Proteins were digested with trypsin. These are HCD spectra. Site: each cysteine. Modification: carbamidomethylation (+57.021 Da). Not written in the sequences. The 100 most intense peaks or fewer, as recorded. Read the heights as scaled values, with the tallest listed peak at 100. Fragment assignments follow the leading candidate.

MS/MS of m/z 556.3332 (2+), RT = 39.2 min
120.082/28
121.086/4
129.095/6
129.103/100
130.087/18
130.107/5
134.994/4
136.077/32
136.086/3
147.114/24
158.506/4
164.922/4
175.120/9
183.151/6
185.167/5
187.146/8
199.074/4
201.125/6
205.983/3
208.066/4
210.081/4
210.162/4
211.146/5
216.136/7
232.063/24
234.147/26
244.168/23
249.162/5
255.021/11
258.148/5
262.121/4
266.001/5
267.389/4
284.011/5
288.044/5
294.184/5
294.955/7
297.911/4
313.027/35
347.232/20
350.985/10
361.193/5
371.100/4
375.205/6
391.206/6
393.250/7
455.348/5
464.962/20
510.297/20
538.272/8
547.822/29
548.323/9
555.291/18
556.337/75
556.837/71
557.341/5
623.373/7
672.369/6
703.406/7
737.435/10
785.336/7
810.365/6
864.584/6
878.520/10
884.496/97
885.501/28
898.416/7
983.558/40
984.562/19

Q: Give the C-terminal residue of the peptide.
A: It is lysine (K).

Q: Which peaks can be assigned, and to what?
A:
mz,ion
129.103,y1-H2O
884.496,y7
556.337,p 2+
556.837,p 2+ isotope
983.558,y8
136.077,Imm-Y
547.822,p-NH3 2+
120.082,Imm-F
885.501,y7 isotope
234.147,y2
147.114,y1
347.232,y3
510.297,y4
984.562,y8 isotope
130.087,y1-NH3
878.520,b7
548.323,p-NH3 2+ isotope
538.272,int FNLY
216.136,y2-H2O
201.125,int LS
375.205,int FNL
361.193,int VFN
557.341,p 2+ 2nd isotope
211.146,b2-NH3
130.107,y1-H2O isotope
210.162,b2-H2O
262.121,int FN
121.086,Imm-F isotope

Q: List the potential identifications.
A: KVFNLYLSK
ID confidence: high, 99%
Other candidates: none found